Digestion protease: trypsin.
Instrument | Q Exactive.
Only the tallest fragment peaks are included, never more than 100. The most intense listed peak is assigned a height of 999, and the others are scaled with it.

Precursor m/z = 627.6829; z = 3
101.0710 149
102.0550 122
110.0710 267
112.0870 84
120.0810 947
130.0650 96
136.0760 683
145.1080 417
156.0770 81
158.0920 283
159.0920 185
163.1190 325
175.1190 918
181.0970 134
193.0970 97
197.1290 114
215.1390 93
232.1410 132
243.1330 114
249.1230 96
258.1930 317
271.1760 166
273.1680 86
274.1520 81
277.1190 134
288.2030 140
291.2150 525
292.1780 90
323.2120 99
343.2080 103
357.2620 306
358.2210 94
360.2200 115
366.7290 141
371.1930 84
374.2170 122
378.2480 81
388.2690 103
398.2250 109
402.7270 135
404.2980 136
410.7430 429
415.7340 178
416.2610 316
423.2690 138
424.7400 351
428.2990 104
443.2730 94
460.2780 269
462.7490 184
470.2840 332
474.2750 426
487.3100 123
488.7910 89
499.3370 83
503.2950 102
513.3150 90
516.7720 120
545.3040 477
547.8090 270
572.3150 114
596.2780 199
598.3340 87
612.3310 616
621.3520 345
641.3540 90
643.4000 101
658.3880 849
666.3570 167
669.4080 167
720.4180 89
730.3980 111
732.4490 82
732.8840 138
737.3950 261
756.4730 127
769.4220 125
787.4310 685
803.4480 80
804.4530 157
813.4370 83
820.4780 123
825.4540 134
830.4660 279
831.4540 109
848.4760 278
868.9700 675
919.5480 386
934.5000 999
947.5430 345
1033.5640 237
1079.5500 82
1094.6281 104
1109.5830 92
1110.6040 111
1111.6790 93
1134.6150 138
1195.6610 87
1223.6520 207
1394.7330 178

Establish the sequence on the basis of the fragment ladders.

Neutral precursor mass: 1880.027 Da, from m/z 627.6829 at charge 3+.

y ladder from the C-terminus, baseline water + proton = 19.018:
y1 175.1190: +156.1012 = R
y2 288.2030: +113.0840 = L/I
y3 416.2610: +128.0580 = Q
y4 545.3040: +129.0430 = E
y5 658.3880: +113.0840 = L/I
y6 787.4310: +129.0430 = E
y7 934.5000: +147.0690 = F
y8 1033.5640: +99.0640 = V
y9 1134.6150: +101.0510 = T
y11 1394.7330: +260.1180 = possibly L/I + M(+15.99), or P + Y
Intact peptide (MH+) less the final y ion: 486.30 = possibly R + W, after taking off the terminal +144.10

b series, N-terminal end first, starting from the mass of a proton (1.007):
b1 232.1410: +231.1337 = S with the terminal +144.10
b3 487.3100: +255.1690 = possibly R + V
b? 848.4760: +361.1660 = an unresolved gap
b? 947.5430: +99.0670 = V
b? 1223.6520: +276.1090 = possibly E + F

That gives [iTRAQ4plex]-S(255.1690 Da)(260.1180 Da)TVFELEQLR; these steps do not settle the rest. L = Leu or Ile.

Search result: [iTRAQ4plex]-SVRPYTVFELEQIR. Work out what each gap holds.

The gap of 255.1690 is VR, calculated 255.170.
The gap of 260.1180 is PY, calculated 260.116.
Its calculated mass is 1880.028 Da, and the precursor gives 1880.027.

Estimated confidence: firm, 99%
Interpreted peaks: 175.1190 is y1 +R, 288.2030 is y2 +I, 416.2610 is y3 +Q, 545.3040 is y4 +E, 658.3880 is y5 +L, 787.4310 is y6 +E, 934.5000 is y7 +F, 1033.5640 is y8 +V, 1134.6150 is y9 +T, 1394.7330 is y11 +PY, 825.4540 is y13 2+ +VR, 232.1410 is b1 +[iTRAQ4plex]-S, 487.3100 is b3 +VR, 374.2170 is b5 2+ +PY, 848.4760 is b6 +T, 424.7400 is b6 2+, 947.5430 is b7 +V, 474.2750 is b7 2+, 547.8090 is b8 2+ +F, 1223.6520 is b9 +E, 612.3310 is b9 2+, 158.0920 is y1-NH3, 271.1760 is y2-NH3, 769.4220 is y6-H2O, 470.2840 is b3-NH3, 730.3980 is b5-NH3, 830.4660 is b6-H2O, 831.4540 is b6-NH3, 415.7340 is b6-H2O 2+, 820.4780 is a6, 919.5480 is a7, 1195.6610 is a9, 215.1390 is int(EL-CO), 243.1330 is int(EL), 249.1230 is int(FE-CO), 277.1190 is int(FE), 371.1930 is int(LEQ), 101.0710 is Q immonium, 102.0550 is E immonium, 112.0870 is R-NH3 immonium, 120.0810 is F immonium, 136.0760 is Y immonium, 145.1080 is whole tag